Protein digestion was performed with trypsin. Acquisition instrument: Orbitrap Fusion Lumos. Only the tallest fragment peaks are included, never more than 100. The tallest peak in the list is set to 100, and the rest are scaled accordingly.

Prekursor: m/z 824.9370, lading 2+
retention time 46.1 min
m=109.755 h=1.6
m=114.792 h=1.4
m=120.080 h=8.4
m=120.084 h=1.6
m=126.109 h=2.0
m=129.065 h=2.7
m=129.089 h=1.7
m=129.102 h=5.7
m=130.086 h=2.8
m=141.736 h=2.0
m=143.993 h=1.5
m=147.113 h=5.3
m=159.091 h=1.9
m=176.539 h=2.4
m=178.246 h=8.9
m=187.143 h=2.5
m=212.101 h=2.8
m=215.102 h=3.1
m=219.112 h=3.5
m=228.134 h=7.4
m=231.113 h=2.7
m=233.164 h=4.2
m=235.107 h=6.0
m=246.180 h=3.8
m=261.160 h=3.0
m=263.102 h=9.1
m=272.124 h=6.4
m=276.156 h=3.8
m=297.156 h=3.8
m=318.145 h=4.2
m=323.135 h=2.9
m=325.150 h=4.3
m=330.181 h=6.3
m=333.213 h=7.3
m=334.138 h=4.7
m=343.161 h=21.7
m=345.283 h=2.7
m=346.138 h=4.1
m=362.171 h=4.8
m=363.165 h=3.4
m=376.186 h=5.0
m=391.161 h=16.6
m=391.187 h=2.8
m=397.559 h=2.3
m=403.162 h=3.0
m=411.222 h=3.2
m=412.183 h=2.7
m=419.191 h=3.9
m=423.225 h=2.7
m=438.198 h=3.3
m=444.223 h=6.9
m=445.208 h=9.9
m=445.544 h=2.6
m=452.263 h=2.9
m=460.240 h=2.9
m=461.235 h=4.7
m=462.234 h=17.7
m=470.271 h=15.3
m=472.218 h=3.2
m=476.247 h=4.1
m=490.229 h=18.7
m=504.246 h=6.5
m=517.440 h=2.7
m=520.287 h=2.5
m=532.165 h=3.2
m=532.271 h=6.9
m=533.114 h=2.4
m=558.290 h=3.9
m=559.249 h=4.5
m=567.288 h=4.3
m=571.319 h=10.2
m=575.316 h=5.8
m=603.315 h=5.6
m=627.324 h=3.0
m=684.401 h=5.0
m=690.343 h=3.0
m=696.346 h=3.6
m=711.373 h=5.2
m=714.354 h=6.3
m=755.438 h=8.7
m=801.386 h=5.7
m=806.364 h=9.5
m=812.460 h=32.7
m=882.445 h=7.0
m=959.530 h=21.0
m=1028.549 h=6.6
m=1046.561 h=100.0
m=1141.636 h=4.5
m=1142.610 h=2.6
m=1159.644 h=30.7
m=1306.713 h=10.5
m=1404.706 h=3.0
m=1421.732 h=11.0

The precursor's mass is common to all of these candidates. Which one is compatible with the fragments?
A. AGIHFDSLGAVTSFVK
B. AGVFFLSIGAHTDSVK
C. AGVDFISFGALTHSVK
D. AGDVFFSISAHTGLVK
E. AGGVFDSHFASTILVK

The answer is C. Tally of matched b and y ions: 3 for A, 7 for B, 20 for C, 8 for D and 3 for E.

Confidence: 99%
Assigned peaks: y10 (1046.561) | y8 (812.460) | y11 (1159.644) | b4 (343.161) | y9 (959.530) | b5 (490.229) | a5 (462.234) | y4 (470.271) | y13 (1421.732) | y12 (1306.713) | y5 (571.319) | internal DF (263.102) | y7 (755.438) | immonium F (120.080) | b3 (228.134) | y3 (333.213) | y10-H2O (1028.549) | internal GVD (272.124) | internal SF (235.107) | a6 (575.316) | y1-H2O (129.102) | b6 (603.315) | y1 (147.113) | y13++ (711.373) | internal DFI (376.186) | y6 (684.401) | internal VDF (362.171) | y11-H2O (1141.636) | b4-H2O (325.150) | internal FI-CO (233.164) | internal GVDF (419.191) | y2 (246.180) | internal SFGA (363.165) | b5-H2O (472.218) | internal VD (215.102) | internal FI (261.160) | b7 (690.343) | y13-NH3 (1404.706) | y4-H2O (452.263) | y1-NH3 (130.086) | b2 (129.065) | y11-NH3 (1142.610)